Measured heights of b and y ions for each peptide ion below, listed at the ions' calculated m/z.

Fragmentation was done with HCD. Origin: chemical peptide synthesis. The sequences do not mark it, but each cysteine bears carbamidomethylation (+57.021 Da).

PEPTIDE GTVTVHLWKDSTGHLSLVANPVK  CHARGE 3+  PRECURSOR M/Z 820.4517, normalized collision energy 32
147.113 46 y(1)
159.076 9 b(2)
246.181 8 y(2)
343.234 92 y(3)
359.193 33 b(4)
457.277 27 y(4)
528.314 28 y(5)
539.324 23 y(10)^2+
595.320 36 b(6)
627.382 21 y(6)
661.875 13 y(13)^2+
708.404 46 b(7)
740.466 18 y(7)
760.386 34 b(14)^2+
783.436 17 y(15)^2+
816.928 40 b(15)^2+
827.499 100 y(8)
860.444 33 b(16)^2+
876.476 40 y(16)^2+
894.483 21 b(8)
916.986 48 b(17)^2+
933.018 36 y(17)^2+
940.583 54 y(9)
966.521 41 b(18)^2+
1001.547 65 y(18)^2+
1002.039 85 b(19)^2+
1051.081 17 y(19)^2+
1059.061 73 b(20)^2+
1101.605 19 y(20)^2+
1137.605 8 b(10)
1224.637 13 b(11)
1322.743 10 y(13)
1437.770 19 y(14)
1519.765 10 b(14)
1751.944 9 y(16)

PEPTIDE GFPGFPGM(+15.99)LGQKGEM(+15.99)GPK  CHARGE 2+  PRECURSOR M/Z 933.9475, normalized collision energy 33
147.113 7 y(1)
244.166 28 y(2)
301.187 16 y(3)
302.150 64 b(3)
359.171 38 b(4)
506.240 18 b(5)
634.286 28 y(6)
681.331 100 y(13)^2+
754.865 21 y(14)^2+
762.381 28 y(7)
831.903 87 y(16)^2+
947.461 32 y(9)
1361.655 56 y(13)
1565.745 13 y(15)

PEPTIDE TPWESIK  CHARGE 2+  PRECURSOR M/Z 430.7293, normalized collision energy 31
147.113 27 y(1)
199.108 10 b(2)
260.197 5 y(2)
331.679 2 y(5)^2+
347.229 8 y(3)
380.205 100 y(6)^2+
385.187 1 b(3)
476.271 12 y(4)
601.262 2 b(5)
662.351 36 y(5)
759.404 15 y(6)